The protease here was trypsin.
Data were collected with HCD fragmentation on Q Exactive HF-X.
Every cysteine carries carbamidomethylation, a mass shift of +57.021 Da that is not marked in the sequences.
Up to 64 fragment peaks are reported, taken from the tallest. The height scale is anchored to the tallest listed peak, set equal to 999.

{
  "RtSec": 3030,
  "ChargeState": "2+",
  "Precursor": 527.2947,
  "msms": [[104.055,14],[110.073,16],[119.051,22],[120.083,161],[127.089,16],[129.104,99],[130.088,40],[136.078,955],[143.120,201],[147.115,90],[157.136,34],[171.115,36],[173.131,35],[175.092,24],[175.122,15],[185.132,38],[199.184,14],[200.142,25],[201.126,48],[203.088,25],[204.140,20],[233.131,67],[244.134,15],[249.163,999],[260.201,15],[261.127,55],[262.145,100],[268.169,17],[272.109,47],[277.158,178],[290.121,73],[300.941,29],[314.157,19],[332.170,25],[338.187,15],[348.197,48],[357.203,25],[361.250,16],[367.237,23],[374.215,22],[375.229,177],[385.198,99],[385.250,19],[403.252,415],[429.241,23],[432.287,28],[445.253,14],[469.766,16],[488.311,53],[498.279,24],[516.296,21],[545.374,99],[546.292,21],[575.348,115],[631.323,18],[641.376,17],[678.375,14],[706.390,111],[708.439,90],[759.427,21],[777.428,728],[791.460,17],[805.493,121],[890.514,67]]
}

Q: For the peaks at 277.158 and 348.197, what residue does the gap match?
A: gap=71.039; residue=alanine (A); residue mass=71.037

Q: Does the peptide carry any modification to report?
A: The answer is no.

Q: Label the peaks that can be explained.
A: 147.115: y1 +K, 262.145: y2 +D, 375.229: y3 +L, 488.311: y4 +I, 575.348: y5 +S, 706.390: y6 +M, 777.428: y7 +A, 890.514: y8 +I, 277.158: b2 +YI, 348.197: b3 +A, 129.104: y1-H2O, 130.088: y1-NH3, 244.134: y2-H2O, 249.163: a2, 157.136: internal IA-CO, 173.131: internal SI-CO, 175.092: internal AM-CO, 185.132: internal IA, 201.126: internal SI, 203.088: internal AM, 272.109: internal AMS-H2O, 290.121: internal AMS, 314.157: internal MSI-H2O, 332.170: internal MSI, 429.241: internal SILD, 445.253: internal MSIL, 104.055: imm(M), 136.078: imm(Y)

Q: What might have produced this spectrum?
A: YIAMSILDK
Estimated confidence: 99%
Competing matches: none close

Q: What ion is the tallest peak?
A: Identity of m/z 249.163: a2 - the first 2 residues (YI), charge 1+, minus CO.

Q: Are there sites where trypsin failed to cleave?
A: Zero.

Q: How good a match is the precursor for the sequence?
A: Computed m/z 527.2861, giving +16.3 ppm error.

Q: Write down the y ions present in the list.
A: y1, y2, y3, y4, y5, y6, y7 and y8.